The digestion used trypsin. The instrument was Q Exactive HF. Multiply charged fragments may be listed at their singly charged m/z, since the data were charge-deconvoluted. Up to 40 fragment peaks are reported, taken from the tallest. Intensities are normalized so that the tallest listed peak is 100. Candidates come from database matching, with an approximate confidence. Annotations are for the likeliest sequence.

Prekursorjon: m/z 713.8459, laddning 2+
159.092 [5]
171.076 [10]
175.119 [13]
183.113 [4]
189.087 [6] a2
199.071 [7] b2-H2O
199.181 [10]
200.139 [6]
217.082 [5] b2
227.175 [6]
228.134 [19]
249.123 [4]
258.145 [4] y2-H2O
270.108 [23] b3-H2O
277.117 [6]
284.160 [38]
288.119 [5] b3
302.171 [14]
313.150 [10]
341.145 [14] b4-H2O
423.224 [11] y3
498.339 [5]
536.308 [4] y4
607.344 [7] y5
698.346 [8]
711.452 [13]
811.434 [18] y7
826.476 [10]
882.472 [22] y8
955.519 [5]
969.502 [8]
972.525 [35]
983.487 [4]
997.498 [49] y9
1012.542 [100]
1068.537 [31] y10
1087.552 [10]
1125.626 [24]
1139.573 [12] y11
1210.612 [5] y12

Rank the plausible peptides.
ESAAADAGFALFEK (99%)